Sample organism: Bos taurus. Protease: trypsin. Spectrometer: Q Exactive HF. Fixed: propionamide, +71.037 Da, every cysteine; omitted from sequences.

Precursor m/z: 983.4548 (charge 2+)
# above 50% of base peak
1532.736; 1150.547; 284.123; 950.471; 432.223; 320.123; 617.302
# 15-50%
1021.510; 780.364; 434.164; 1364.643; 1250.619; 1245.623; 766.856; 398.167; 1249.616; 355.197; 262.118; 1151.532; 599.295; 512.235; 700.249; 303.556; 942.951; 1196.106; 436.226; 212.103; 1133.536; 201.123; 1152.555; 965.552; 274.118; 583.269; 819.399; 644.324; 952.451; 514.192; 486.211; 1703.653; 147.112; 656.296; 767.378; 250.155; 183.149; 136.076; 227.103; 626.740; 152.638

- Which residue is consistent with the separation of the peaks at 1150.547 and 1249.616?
  Gap 99.069: valine (V), residue mass 99.068.

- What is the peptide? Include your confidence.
  #1 DGFNPADVEAGLYGQHLY, probability 0.99

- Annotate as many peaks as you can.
  y3 at 432.223, y5 at 617.302, y6 at 780.364, y8 at 950.471, y9 at 1021.510, y10 at 1150.547, y11 at 1249.616, y12 at 1364.643, y14 at 1532.736, b3 at 320.123, b4 at 434.164, b5-NH3 at 514.192, b7-NH3 at 700.249, int NP at 212.103, int FN at 262.118, int PAD at 284.123, int NPAD at 398.167, int GQHL at 436.226, int YGQH at 486.211, int PADVE at 512.235, int PADVEA at 583.269, imm Y at 136.076, y11 13C at 1250.619

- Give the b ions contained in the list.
  b3 and b4.

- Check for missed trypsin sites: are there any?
  No, none.